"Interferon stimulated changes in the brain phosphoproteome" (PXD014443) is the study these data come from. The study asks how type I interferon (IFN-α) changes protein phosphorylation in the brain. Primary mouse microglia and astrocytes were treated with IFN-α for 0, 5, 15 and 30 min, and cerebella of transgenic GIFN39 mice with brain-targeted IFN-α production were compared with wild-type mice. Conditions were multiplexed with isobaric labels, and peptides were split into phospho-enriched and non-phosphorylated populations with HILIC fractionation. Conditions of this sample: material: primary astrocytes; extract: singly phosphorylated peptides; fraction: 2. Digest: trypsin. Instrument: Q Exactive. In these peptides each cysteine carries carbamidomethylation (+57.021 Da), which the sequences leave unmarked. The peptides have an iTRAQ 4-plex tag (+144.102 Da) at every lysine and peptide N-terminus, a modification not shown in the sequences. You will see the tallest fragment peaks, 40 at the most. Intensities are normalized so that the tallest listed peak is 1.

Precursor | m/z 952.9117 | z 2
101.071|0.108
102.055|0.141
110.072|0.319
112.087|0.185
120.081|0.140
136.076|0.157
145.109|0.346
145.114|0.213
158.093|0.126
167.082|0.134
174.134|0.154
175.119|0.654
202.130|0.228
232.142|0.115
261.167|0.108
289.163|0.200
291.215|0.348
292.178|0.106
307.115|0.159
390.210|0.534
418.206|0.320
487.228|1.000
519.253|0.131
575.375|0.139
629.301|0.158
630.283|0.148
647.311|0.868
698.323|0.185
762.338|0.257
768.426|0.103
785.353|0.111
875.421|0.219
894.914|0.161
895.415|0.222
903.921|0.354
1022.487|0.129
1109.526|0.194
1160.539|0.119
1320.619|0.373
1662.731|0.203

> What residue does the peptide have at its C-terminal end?
Arginine (R)

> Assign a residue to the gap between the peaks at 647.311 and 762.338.
That is a gap of 115.027, so it matches aspartate (D) (residue mass 115.027).

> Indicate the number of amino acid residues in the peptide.
15 residues long.

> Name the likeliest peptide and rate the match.
GSES(ph)PNSFLDQESQR
Confidence in the match: confident
Alternatives: none found

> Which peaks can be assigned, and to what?
487.228	b4-H3PO4
647.311	y5
175.119	y1
390.210	y3
1320.619	y11
903.921	p-H3PO4 2+
145.109	tag ion
418.206	b3
762.338	y6
202.130	b1
875.421	y7
289.163	b2
1109.526	y9
698.323	b6-H3PO4
112.087	imm R-NH3
629.301	y5-H2O
174.134	a1
630.283	y5-NH3
102.055	imm E
120.081	imm F
519.253	y4
1022.487	y8
158.093	y1-NH3
1160.539	b10-H3PO4
785.353	b7-H3PO4
101.071	imm Q
261.167	a2

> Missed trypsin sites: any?
Zero.

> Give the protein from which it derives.
Connector enhancer of kinase suppressor of ras 3 (Cnksr3, Q8BMA3), residues 380 to 394.

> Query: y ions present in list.
y1, y3, y4, y5, y6, y7, y8, y9 and y11.

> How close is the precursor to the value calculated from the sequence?
Against the calculated m/z of 952.9108, the error is +0.9 ppm.